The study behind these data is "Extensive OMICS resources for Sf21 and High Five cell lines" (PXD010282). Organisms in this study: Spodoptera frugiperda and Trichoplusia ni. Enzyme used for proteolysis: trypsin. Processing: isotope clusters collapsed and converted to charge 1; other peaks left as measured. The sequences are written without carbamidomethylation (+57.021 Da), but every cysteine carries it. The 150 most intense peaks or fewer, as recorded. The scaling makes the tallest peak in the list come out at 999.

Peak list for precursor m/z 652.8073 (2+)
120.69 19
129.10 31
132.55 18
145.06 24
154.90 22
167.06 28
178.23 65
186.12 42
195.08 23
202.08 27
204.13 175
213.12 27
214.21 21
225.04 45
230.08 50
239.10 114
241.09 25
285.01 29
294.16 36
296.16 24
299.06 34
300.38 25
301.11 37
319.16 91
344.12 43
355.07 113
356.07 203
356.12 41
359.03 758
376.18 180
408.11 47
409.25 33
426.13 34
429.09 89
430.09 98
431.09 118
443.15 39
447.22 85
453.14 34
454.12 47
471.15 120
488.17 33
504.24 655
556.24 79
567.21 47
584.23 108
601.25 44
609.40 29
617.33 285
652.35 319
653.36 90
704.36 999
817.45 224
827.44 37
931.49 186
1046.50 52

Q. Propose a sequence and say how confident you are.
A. {"GSNDNISIGAGDGK": "near certain, 99%"}

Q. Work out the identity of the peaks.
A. 129.10 (y1-18) | 145.06 (b2) | 186.12 (y2-18) | 202.08 (SN internal) | 204.13 (y2) | 230.08 (ND internal) | 241.09 (b3-18) | 301.11 (GAGD internal) | 319.16 (y3) | 344.12 (NDN internal) | 356.12 (b4-18) | 376.18 (y4) | 447.22 (y5) | 471.15 (b5-17) | 488.17 (b5) | 504.24 (y6) | 584.23 (b6-17) | 601.25 (b6) | 617.33 (y7) | 704.36 (y8) | 817.45 (y9) | 931.49 (y10) | 1046.50 (y11)

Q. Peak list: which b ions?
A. b2, b5 and b6.

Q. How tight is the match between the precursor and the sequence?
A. Calculated m/z 652.8075 implies an error of -0.3 ppm.

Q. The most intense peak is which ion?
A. Identity of m/z 704.36: y8 - the last 8 residues (SIGAGDGK), charge 1+.